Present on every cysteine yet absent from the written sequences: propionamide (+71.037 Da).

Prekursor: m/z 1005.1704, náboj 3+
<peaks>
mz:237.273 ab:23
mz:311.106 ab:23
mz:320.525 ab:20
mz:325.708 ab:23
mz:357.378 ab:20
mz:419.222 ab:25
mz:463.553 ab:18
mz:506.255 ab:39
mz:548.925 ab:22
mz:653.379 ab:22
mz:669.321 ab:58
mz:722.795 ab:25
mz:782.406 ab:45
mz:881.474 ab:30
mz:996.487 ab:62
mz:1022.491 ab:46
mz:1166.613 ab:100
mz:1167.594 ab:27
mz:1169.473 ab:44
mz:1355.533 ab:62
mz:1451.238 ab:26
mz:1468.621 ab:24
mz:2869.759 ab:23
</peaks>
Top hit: LVDSVASLGGAPVYM(ox)DQQGIDVLYSGSQK
Confidence in the match: 0.85
Modifications: oxidation on M15
Elemental formula: C131H209N33O46S
Matched intensity: 53%
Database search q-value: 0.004
From protein: Alanine--glyoxylate aminotransferase (AGXT, A7MBF1)
Residues: 203-231
Observed mass: 3012.489 Da
Specificity: one end was not made by the enzyme
Order taken from the database: L1-A11, P12-Q18, G19-I20, G26-K29
Fragment annotation:
* 311.106 = int. YM(ox)
* 419.222 = y4
* 506.255 = y5
* 669.321 = y6
* 782.406 = y7
* 881.474 = y8
* 996.487 = y9
* 1022.491 = y18++
* 1166.613 = y11

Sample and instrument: The sample material stems from Bos taurus. The sample: strain: German Holstein; material: kidney cortex and medulla; medium: total mixed ration, 15% crude protein. The proteins were cleaved with trypsin. The instrument in this experiment was Q Exactive HF.